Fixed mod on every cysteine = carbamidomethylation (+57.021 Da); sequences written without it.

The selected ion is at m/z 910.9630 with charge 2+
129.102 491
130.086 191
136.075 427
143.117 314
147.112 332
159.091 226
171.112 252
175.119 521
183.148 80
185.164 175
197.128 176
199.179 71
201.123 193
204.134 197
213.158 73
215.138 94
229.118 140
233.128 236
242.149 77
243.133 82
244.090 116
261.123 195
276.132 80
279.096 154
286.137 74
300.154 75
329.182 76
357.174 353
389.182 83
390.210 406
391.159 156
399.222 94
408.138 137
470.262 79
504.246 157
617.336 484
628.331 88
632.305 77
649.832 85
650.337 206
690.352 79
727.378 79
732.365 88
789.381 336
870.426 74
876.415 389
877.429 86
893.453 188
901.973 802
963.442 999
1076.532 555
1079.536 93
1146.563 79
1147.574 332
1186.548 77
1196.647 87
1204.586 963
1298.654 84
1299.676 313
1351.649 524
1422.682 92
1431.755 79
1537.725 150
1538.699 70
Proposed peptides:
1. GLIDAFGALSSGN(deam)GAVSQR (99%)
Precursor mass error: +2.7 ppm | Cleavages seen: 14 of 18 | Protein match: Calcium-activated chloride channel regulator 1 (CLCA1, A8K7I4) | Taxon: Homo sapiens | Order taken from the database: G1-L2, G14-V16, S17-Q18
Peaks accounted for:
129.102 491 ?
130.086 191 ?
136.075 427 ?
143.117 314 a2
147.112 332 ?
159.091 226 ?
171.112 252 b2
175.119 521 y1
183.148 80 ?
185.164 175 ?
197.128 176 ?
199.179 71 ?
201.123 193 int. LS
204.134 197 ?
213.158 73 ?
215.138 94 ?
229.118 140 int. ID
233.128 236 ?
242.149 77 int. GAL
243.133 82 ?
244.090 116 int. N(deam)GA
261.123 195 ?
276.132 80 int. AFG
279.096 154 ?
286.137 74 ?
300.154 75 int. IDA
329.182 76 int. GALS
357.174 353 ?
389.182 83 ?
390.210 406 y3
391.159 156 int. DAFG
399.222 94 b4
408.138 137 ?
470.262 79 b5
504.246 157 ?
617.336 484 b6
628.331 88 ?
632.305 77 ?
649.832 85 ?
650.337 206 ?
690.352 79 ?
727.378 79 b8-H2O
732.365 88 y7
789.381 336 y8
870.426 74 ?
876.415 389 y9
877.429 86 ?
893.453 188 ?
901.973 802 ?
963.442 999 y10
1076.532 555 y11
1079.536 93 ?
1146.563 79 ?
1147.574 332 y12
1186.548 77 ?
1196.647 87 ?
1204.586 963 b13
1298.654 84 ?
1299.676 313 ?
1351.649 524 y14
1422.682 92 y15
1431.755 79 ?
1537.725 150 y16
1538.699 70 ?

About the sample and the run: Organism: Homo sapiens. The sample: material: colon mucosal biopsy (sigmoid colon); clinical group: healthy; treatment: formalin-fixed paraffin-embedded; time: 30 min at room temperature before stabilization; method: label-free nanoLC-MS/MS, Q Exactive Plus, positive HCD. The experiment used HCD for fragmentation.